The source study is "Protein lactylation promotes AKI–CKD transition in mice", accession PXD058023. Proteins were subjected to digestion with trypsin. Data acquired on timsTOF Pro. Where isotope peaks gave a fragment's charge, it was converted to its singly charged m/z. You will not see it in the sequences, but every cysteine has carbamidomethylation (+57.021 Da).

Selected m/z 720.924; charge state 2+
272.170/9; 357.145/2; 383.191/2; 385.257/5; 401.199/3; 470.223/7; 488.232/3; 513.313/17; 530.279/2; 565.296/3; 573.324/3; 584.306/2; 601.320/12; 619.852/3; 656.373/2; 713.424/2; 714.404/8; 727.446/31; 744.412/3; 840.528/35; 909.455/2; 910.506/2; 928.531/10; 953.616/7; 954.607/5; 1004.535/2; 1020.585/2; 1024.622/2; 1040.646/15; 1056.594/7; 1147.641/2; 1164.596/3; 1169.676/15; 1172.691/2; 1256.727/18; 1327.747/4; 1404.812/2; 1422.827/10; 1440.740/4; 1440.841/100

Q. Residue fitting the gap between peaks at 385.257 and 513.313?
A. Here the gap is 128.056, a match for glutamine (Q) with its residue mass of 128.059.

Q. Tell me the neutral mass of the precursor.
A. The expression (m/z − 1.00728) × 2 evaluates to 1439.833 Da.

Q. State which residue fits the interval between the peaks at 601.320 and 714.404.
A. For a gap of 113.084, the match is leucine or isoleucine (L/I), with residue mass 113.084.

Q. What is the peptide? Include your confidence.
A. LASESLIK[hydroxyisobutyryl]QIPR
Match confidence: highly likely, 90%

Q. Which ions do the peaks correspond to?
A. 272.170 y2 | 383.191 b4-H2O | 385.257 y3 | 401.199 b4 | 470.223 b5-H2O | 488.232 b5 | 513.313 y4 | 573.324 a6 | 601.320 b6 | 619.852 y10-H2O++ | 714.404 b7 | 727.446 y5 | 840.528 y6 | 928.531 b8 | 953.616 y7 | 1040.646 y8 | 1056.594 b9 | 1169.676 b10 | 1256.727 y10 | 1327.747 y11 | 1440.841 p